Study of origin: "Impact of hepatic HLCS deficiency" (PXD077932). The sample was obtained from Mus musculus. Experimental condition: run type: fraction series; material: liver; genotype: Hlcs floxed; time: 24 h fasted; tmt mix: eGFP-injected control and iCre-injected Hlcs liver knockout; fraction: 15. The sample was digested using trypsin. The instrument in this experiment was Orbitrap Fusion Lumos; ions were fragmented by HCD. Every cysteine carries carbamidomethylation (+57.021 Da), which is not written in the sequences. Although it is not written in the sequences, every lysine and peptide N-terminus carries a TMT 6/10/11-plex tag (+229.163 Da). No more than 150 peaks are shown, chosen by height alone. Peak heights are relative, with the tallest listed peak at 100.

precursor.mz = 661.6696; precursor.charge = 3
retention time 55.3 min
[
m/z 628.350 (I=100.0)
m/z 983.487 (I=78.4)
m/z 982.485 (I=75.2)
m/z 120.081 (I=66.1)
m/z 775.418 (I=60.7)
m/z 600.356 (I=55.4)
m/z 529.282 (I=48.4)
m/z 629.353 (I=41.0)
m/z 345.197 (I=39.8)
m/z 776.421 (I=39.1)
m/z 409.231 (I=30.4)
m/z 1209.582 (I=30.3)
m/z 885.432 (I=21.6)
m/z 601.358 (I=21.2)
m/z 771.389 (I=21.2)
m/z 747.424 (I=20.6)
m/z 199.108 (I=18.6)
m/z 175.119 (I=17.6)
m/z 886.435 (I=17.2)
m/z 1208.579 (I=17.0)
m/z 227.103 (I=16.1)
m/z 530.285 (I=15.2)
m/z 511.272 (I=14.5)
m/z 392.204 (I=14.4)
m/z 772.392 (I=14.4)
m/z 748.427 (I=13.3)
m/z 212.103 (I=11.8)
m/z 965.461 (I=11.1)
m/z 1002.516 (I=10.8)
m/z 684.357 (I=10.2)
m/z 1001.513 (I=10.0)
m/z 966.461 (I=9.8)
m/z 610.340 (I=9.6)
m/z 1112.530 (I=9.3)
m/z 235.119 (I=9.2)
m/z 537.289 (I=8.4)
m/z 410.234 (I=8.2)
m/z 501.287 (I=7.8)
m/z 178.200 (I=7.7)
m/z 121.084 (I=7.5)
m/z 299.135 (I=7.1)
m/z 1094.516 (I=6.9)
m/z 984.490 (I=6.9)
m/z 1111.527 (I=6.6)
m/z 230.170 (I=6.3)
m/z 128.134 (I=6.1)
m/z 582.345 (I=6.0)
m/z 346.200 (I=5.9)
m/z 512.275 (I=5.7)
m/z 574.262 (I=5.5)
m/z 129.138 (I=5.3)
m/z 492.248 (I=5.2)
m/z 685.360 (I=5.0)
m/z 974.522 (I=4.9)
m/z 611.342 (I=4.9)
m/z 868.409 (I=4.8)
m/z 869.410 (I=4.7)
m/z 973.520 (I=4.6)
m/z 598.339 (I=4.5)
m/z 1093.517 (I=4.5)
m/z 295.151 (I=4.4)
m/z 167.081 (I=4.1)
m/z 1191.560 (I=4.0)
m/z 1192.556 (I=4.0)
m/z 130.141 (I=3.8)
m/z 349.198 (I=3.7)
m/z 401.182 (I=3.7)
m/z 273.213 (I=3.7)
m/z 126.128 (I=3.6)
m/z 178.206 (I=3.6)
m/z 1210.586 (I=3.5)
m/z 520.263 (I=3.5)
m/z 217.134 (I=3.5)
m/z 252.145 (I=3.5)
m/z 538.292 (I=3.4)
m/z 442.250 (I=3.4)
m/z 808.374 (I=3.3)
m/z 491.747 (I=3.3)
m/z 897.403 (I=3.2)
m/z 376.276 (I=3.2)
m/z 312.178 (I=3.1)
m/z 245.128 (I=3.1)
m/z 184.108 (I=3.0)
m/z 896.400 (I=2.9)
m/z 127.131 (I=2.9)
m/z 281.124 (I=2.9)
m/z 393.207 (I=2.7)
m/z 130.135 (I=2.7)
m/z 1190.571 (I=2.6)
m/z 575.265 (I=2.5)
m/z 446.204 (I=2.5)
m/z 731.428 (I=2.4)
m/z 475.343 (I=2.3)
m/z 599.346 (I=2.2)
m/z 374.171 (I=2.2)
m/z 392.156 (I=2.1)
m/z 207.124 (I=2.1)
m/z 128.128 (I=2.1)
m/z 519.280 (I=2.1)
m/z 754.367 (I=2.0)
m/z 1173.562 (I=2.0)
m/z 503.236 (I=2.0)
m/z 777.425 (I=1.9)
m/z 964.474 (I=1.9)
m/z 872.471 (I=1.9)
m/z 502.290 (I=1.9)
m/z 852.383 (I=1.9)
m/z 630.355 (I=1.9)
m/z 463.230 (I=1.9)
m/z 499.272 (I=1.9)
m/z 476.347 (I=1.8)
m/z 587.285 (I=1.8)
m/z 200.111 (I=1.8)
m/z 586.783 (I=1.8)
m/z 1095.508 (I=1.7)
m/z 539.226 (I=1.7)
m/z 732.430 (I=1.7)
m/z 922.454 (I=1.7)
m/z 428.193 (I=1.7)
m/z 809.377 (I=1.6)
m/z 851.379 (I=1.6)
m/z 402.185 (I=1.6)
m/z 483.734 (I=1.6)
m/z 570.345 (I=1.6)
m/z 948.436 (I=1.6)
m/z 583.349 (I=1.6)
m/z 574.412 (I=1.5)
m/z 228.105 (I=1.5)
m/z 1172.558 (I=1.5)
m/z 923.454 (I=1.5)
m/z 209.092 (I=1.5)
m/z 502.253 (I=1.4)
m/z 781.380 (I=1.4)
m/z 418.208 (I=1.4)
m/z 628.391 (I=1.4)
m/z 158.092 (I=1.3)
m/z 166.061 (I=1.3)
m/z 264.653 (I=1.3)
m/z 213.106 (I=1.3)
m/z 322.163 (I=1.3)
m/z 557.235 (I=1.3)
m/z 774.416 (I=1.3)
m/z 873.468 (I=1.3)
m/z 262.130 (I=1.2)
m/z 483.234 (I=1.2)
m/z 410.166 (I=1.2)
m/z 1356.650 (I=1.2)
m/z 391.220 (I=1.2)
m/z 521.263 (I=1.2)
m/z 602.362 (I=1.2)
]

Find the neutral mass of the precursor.
In daltons, 1981.987, from (m/z − 1.00728) × 3.

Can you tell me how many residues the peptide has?
It contains 15 residues.

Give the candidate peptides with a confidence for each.
1. DPSVFPEPNSFQPHR (99%)

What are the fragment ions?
{"628.350": "b4", "983.487": "y8 M+1", "982.485": "y8", "120.081": "Imm-F", "775.418": "b5", "600.356": "a4", "529.282": "b3", "629.353": "b4 M+1", "345.197": "b1", "776.421": "b5 M+1", "409.231": "y3", "885.432": "y7", "601.358": "a4 M+1", "771.389": "y6", "747.424": "a5", "199.108": "int(PE-CO)", "175.119": "y1", "886.435": "y7 M+1", "1208.579": "y10", "227.103": "int(PE)", "530.285": "b3 M+1", "511.272": "b3-H2O", "392.204": "y3-NH3", "772.392": "y6 M+1", "748.427": "a5 M+1", "212.103": "int(PN)", "965.461": "y8-NH3", "1002.516": "b7 M+1", "684.357": "y5", "1001.513": "b7", "966.461": "y8-NH3 M+1", "610.340": "b4-H2O", "235.119": "int(PH)", "537.289": "y4", "410.234": "y3 M+1", "501.287": "a3", "121.084": "Imm-F M+1", "299.135": "int(PNS)", "984.490": "y8 M+2", "1111.527": "y9", "230.170": "tag ion", "128.134": "reporter", "346.200": "b1 M+1", "512.275": "b3-H2O M+1", "574.262": "int(PNSFQ)", "129.138": "reporter", "685.360": "y5 M+1", "974.522": "a7 M+1", "611.342": "b4-H2O M+1", "868.409": "y7-NH3", "869.410": "y7-NH3 M+1", "973.520": "a7", "1093.517": "y9-H2O", "295.151": "y2-NH3", "1191.560": "y10-NH3", "1192.556": "y10-NH3 M+1", "130.141": "reporter", "126.128": "reporter", "520.263": "y4-NH3", "217.134": "int(FP-CO)", "538.292": "y4 M+1", "442.250": "b2", "491.747": "y8++", "312.178": "y2", "245.128": "int(FP)", "184.108": "int(PN-CO)", "127.131": "reporter", "281.124": "int(PNS-H2O)", "393.207": "y3-NH3 M+1", "130.135": "reporter", "1190.571": "y10-H2O", "575.265": "int(PNSFQ) M+1", "446.204": "int(PNSF)", "374.171": "int(FPE)", "207.124": "int(PH-CO)", "128.128": "reporter", "519.280": "y4-H2O", "754.367": "y6-NH3", "777.425": "b5 M+2", "964.474": "y8-H2O", "872.471": "b6", "502.290": "a3 M+1", "630.355": "b4 M+2", "200.111": "int(PE-CO) M+1", "228.105": "int(PE) M+1", "209.092": "int(PE-H2O)", "158.092": "y1-NH3", "213.106": "int(PN) M+1", "873.468": "b6 M+1", "483.234": "y8-NH3++", "391.220": "y3-H2O", "521.263": "y4-NH3 M+1", "602.362": "a4 M+2"}

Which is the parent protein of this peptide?
Sterol 26-hydroxylase, mitochondrial (Cyp27a1, Q9DBG1), residues 437 to 451.

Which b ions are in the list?
b1, b2, b3, b4, b5, b6 and b7.

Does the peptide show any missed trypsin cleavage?
Missed cleavages: none.